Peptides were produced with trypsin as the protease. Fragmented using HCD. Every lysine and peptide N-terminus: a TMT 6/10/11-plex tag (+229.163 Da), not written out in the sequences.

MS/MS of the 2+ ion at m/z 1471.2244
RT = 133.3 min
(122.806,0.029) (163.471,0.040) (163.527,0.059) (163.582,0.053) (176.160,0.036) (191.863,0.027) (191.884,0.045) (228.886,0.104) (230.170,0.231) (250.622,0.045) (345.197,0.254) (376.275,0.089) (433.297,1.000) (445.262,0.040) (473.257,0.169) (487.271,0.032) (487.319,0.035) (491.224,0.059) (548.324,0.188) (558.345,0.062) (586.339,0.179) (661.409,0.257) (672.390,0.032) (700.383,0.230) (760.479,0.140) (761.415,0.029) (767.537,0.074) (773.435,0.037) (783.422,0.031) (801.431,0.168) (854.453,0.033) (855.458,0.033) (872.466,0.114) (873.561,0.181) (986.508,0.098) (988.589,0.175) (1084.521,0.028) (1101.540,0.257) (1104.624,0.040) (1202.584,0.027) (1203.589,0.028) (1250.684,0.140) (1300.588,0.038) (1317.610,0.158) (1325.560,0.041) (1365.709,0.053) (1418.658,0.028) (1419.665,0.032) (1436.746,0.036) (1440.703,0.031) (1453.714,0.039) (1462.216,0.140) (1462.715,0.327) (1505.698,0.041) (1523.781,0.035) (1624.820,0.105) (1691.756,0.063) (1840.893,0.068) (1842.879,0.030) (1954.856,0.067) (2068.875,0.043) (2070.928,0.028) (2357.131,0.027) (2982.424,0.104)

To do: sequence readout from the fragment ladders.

For the precursor at m/z 1471.2244 in charge state 2+, the neutral mass is 2940.434 Da.

Reading the y ions from the C-terminus, with water plus a proton (19.018) as the start:
y1 376.275: +357.257 = K(+229.16)
y2 433.297: +57.022 = G
y3 548.324: +115.027 = D
y4 661.409: +113.085 = L/I
y5 760.479: +99.070 = V
y6 873.561: +113.082 = L/I
y7 988.589: +115.028 = D
y9 1250.684: +262.095 = a gap, perhaps D + F, or M + M
y10 1365.709: +115.025 = D
y11 1436.746: +71.037 = A
y12 1523.781: +87.035 = S
y13 1624.820: +101.039 = T
y15 1840.893: +216.073 = a gap, perhaps D + T, or E + S
The last y ion falls 1100.55 short of MH+, which corresponds to a gap, left open

b series read N-terminus first; origin at a proton (1.007):
b1 345.197: +344.190 = D with the terminal +229.16
b2 473.257: +128.060 = Q
b3 586.339: +113.082 = L/I
b4 700.383: +114.044 = N
b5 801.431: +101.048 = T
b6 872.466: +71.035 = A
b7 986.508: +114.042 = N
b8 1101.540: +115.032 = D
b9 1202.584: +101.044 = T
b10 1317.610: +115.026 = D
b11 1418.658: +101.048 = T
b12 1505.698: +87.040 = S
b14 1691.756: +186.058 = a gap, perhaps A + D, or E + G
b ion 2068.875: +377.119 = a gap, left open

Sequence with mass gaps: DQLNTANDTDTSAD[262.095 Da]DLVLDGK. L is written for L/I.

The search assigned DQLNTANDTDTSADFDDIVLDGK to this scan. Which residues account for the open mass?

- FD: calculated 262.095, observed 262.095
The peptide's calculated mass is 2940.424 Da.

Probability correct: 99%
Ion assignments: cleaved tag at 230.170; b1 at 345.197; y1 at 376.275; y2 at 433.297; a2 at 445.262; b2 at 473.257; y3 at 548.324; a3 at 558.345; b3 at 586.339; y4 at 661.409; a4 at 672.390; b4 at 700.383; y5 at 760.479; a5 at 773.435; b5-18 at 783.422; b5 at 801.431; b6-18 at 854.453; b6-18 13C at 855.458; b6 at 872.466; y6 at 873.561; b7 at 986.508; y7 at 988.589; b8 at 1101.540; b9 at 1202.584; b9 13C at 1203.589; y9 at 1250.684; b10-17 at 1300.588; b10 at 1317.610; y10 at 1365.709; b11 at 1418.658; b11 13C at 1419.665; y11 at 1436.746; prec-18^2+ at 1462.216; prec-17^2+ at 1462.715; b12 at 1505.698; y12 at 1523.781; y13 at 1624.820; b14 at 1691.756; y15 at 1840.893; b17 at 2068.875